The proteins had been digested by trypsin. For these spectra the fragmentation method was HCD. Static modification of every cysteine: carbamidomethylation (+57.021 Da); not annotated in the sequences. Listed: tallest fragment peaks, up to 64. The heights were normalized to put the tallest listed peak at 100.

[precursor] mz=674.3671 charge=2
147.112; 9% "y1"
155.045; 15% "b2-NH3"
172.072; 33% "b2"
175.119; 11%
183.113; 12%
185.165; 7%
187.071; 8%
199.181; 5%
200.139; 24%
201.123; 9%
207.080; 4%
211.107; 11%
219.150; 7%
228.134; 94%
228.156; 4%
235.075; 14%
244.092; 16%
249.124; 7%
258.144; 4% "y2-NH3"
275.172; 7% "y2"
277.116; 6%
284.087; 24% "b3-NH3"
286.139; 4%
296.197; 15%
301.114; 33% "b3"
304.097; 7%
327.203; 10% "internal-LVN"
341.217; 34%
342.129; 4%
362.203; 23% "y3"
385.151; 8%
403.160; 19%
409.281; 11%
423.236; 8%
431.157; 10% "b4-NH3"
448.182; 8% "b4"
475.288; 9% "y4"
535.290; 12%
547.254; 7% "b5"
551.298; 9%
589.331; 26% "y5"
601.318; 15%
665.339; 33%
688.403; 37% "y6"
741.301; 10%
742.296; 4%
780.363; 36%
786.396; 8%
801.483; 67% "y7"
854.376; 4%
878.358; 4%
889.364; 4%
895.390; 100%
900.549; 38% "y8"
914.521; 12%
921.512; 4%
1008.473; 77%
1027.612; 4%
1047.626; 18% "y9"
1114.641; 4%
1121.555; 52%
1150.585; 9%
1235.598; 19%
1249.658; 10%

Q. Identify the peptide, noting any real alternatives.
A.
* GNEFVLVNLSQK 0.99
Another precursor seems to contribute: INLLDDNQFTR (2+), giving 175.12: y1, 228.13: b2, 341.22: b3, 423.24: y3, 665.34: y5, 780.36: y6, 895.39: y7, 1008.47: y8, 1121.56: y9, 1235.60: y10